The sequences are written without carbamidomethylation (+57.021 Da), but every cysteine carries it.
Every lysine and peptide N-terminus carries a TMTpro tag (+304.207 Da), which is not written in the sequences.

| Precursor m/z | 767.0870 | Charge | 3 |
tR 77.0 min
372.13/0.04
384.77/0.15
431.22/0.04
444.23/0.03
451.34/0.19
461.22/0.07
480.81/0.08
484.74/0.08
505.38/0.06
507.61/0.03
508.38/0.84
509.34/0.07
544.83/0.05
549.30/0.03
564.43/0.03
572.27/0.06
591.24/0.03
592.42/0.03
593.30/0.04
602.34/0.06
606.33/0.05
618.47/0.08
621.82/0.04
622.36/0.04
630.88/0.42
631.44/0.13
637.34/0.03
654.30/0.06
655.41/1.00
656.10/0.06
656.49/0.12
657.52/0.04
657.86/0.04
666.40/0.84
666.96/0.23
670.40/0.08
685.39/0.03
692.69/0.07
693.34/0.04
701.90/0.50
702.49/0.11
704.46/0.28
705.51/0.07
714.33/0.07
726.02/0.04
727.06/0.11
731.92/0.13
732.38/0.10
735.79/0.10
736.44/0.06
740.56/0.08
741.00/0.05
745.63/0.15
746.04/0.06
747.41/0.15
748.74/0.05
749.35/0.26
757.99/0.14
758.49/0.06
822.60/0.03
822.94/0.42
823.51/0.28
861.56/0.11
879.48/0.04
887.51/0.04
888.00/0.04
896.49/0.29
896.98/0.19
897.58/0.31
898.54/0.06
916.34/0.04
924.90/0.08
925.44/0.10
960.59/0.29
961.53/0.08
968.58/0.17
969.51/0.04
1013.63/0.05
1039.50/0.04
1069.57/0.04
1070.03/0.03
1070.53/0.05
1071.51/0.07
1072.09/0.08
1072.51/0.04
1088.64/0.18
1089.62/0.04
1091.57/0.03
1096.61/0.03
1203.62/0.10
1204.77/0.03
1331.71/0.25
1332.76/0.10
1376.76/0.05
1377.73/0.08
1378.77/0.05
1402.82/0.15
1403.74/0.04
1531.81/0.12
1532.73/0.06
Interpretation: TVLENVQDGAAEIM[Oxidation]GK (99%)
Modifications: oxidation on M14; Elemental formula: C86[13C]14H169N21[15N]4O33S; Mass error: +0.2 ppm; Intensity explained: 62%; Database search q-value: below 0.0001; Protein match: Energy-dependent translational throttle protein EttA (ettA, A0A291Q8M3); Location: 84-99; Protein's organism: Streptomyces formicae
Ion assignments: y1 at 451.34; y2 at 508.38; y3 at 655.41; y4++ at 384.77; y5 at 897.58; y6 at 968.58; y8 at 1096.61; y9++ at 606.33; y10++ at 670.40; b2 at 505.38; b3 at 618.47; b4 at 747.41; b5 at 861.56; b6 at 960.59; b6++ at 480.81; b7 at 1088.64; b8 at 1203.62; b8++ at 602.34; b9++ at 630.88; b10 at 1331.71; b10++ at 666.40; b11 at 1402.82; b11++ at 701.90; b12 at 1531.81; b13++ at 822.94; b14++ at 896.49; b15++ at 925.44; y3-H2O at 637.34; y5-H2O at 879.48; y2 M+1 at 509.34; y5 M+1 at 898.54; b6 M+1 at 961.53; y6 M+1 at 969.51; b7 M+1 at 1089.62; b8 M+1 at 1204.77; b10 M+1 at 1332.76; b11 M+1 at 1403.74; b12 M+1 at 1532.73

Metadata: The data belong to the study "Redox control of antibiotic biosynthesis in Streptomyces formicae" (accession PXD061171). Sample organism: Streptomyces formicae. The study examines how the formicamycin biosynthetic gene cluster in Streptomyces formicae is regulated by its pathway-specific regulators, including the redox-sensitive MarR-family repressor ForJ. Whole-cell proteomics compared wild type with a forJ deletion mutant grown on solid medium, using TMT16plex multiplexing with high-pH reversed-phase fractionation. The sample: material: whole-cell biomass; medium: SFM agar; time: 5 days growth. Digested with trypsin. MS2 spectra: CID, acquired on Orbitrap Eclipse. MS2 resolution: low (0.5 m/z tolerance).